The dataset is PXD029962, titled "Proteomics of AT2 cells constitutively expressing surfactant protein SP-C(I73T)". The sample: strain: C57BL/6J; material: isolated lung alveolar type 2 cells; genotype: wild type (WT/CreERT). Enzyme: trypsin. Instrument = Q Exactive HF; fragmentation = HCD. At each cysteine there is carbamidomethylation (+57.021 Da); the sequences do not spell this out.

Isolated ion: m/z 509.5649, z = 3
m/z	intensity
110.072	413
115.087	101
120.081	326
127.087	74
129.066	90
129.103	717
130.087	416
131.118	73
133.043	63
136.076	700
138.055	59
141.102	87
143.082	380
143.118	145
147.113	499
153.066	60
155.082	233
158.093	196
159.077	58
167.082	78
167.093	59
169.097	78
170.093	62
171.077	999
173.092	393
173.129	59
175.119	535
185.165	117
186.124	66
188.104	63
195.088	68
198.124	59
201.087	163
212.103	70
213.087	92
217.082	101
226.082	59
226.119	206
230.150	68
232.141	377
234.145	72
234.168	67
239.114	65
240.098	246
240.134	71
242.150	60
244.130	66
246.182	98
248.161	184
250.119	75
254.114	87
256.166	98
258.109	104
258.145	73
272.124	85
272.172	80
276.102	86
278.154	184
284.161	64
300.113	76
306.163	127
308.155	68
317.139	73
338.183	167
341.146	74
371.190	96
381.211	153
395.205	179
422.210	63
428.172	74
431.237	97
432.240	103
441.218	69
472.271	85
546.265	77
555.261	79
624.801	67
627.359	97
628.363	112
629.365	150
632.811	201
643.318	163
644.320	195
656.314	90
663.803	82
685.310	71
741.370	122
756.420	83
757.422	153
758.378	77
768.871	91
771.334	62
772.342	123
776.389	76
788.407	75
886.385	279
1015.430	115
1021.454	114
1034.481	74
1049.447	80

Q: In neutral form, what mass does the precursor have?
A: With 1.00728 as the proton mass, (m/z − 1.00728) × 3 = 1525.673 Da.

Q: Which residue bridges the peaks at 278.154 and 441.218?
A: The separation is 163.064, consistent with tyrosine (Y) at residue mass 163.063.

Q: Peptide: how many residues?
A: A total of 13 residues.

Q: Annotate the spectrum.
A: 147.113 y1 +K, 278.154 y2 +M, 441.218 y3 +Y, 555.261 y4 +N, 771.334 y6 +SE, 663.803 y11++, 201.087 b2 +AE, 685.310 b6, 129.103 y1-H2O, 130.087 y1-NH3, 173.092 a2, 133.043 imm(C(cam)), 136.076 imm(Y)

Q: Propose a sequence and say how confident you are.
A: AECRPAASENYMK, probability 99%